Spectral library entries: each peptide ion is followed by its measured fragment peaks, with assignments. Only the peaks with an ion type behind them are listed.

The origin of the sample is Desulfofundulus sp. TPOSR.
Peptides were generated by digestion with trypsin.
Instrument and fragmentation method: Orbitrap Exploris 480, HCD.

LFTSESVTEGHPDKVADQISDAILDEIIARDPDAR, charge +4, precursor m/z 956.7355
1188.590: 999 (y33^3), 246.157: 933 (y2)
233.166: 892 (a2), 458.238: 714 (y4)
261.161: 510 (b2), 120.081: 423 (imm(F))
1154.909: 421 (y32^3), 1082.888: 377 (y30^3)
952.733: 374 (parent-NH3^4 M+1), 952.479: 350 (parent-NH3^4)
885.462: 308 (y16^2), 1020.856: 296 (y28^3)
892.198: 243 (y33^4 M+2), 1318.689: 228 (y24^2)
1006.028: 226 (y18^2), 891.950: 223 (y33^4 M+1)
1125.902: 198 (y31^3), 879.463: 183 (y24^3)
1099.071: 179 (y20^2), 578.312: 160 (y10^2)
952.226: 160 (parent-H2O^4), 362.209: 157 (b3)
1053.875: 156 (y29^3), 941.999: 154 (y17^2)
1063.548: 149 (y19^2), 891.701: 130 (y33^4)
928.463: 122 (y34^4), 944.155: 121 (y26^3)
784.426: 111 (y14^2), 1237.606: 110 (y34^3)
928.716: 99 (y34^4 M+1), 1148.610: 78 (y21^2)
907.437: 72 (b17^2), 431.230: 71 (b4-H2O)
1212.641: 68 (y22^2), 1503.748: 68 (b28-H2O^2)
841.938: 67 (y15^2), 987.175: 62 (y27^3)
244.094: 61 (DQ internal), 971.474: 56 (b18^2)
1609.797: 56 (b15-H2O), 997.514: 55 (y18-NH3^2)
249.124: 54 (FT internal), 560.275: 53 (b5-H2O)
805.408: 52 (b15-H2O^2), 1138.585: 50 (y10-NH3)
175.120: 47 (y1), 1122.905: 47 (b31^3)
814.405: 47 (b15^2), 1028.012: 46 (b19^2)
748.909: 45 (y13^2), 898.437: 41 (b17-H2O^2)
1090.073: 40 (y20-H2O^2), 847.419: 39 (b8-H2O)
746.372: 39 (b7-H2O)
How sure: 99%

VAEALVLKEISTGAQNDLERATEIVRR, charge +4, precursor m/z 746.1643
800.443: 999 (y13^2), 937.854: 877 (y25^3)
833.469: 820 (y22^3), 171.113: 776 (b2)
762.748: 613 (y20^3), 721.651: 608 (y26^4 M+1)
958.501: 600 (y17^2), 871.167: 583 (y23^3)
703.891: 572 (y25^4 M+1), 894.835: 550 (y24^3)
961.538: 549 (y26^3), 884.472: 538 (b25^3)
143.118: 473 (a2), 720.384: 441 (y19^3 M+1)
175.120: 430 (y1), 704.139: 407 (y25^4 M+2)
721.900: 391 (y26^4 M+2), 742.163: 388 (parent-NH3^4 M+1)
703.644: 383 (y25^4), 736.415: 378 (y12^2)
864.466: 371 (y15^2), 741.914: 361 (parent-NH3^4)
855.443: 326 (y15-H2O^2), 671.633: 326 (y24^4 M+1)
484.278: 307 (b5), 371.191: 302 (b4)
583.352: 300 (b6), 300.157: 295 (b3)
1079.581: 285 (y19^2), 721.401: 283 (y26^4)
720.050: 277 (y19^3), 1015.051: 263 (y18^2)
915.006: 260 (y16^2), 639.673: 204 (y17^3 M+1)
677.366: 201 (y18^3 M+1), 953.572: 198 (b9)
621.869: 197 (y10^2), 741.658: 191 (parent-H2O^4)
272.125: 188 (AEA internal), 610.663: 185 (y16^3 M+1)
201.087: 160 (AE internal), 1143.619: 156 (y20^2)
949.991: 149 (y17-NH3^2), 610.328: 147 (y16^3)
456.285: 143 (a5), 671.386: 141 (y24^4)
671.880: 135 (y24^4 M+2), 835.958: 127 (y14^2)
677.032: 125 (y18^3), 576.647: 122 (y15^3)
639.337: 121 (y17^3), 1070.559: 120 (y19-H2O^2)
385.210: 119 (AEAL internal), 679.385: 112 (y11^2)
How sure: 90%